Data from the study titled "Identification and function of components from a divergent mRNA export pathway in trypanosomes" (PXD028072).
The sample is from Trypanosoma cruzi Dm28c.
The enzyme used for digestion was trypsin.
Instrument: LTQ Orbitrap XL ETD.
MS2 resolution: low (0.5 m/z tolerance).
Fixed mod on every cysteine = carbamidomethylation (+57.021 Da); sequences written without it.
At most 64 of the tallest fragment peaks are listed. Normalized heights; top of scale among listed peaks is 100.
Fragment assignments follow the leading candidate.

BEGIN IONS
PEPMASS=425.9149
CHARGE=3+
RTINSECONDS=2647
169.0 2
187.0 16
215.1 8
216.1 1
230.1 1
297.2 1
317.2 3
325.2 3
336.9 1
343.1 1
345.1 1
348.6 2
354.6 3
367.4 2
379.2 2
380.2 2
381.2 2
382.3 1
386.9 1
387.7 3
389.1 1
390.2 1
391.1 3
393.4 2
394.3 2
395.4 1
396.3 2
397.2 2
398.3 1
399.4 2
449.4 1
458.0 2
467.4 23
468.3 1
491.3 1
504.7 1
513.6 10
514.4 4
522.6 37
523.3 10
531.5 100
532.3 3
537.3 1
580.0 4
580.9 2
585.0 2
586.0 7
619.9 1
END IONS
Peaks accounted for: 531.5 y9 2+, 522.6 y9-H2O 2+, 467.4 y8 2+, 187.0 a2, 215.1 b2, 325.2 b3-H2O, 367.4 y6 2+
Proposed peptide: DVQTVFLKTPK
Probability correct: 95%
Chemical formula: C59H98N14O17; Theoretical neutral mass: 1274.7234 Da; Intensity explained: 66%; Bond coverage: 3 of 10; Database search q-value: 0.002; From protein: RNA helicase (TCDM_04204, V5B1V6); Measured neutral mass: 1274.723 Da; Order not shown by the fragments: D1-V2, T4-V5, F6-K11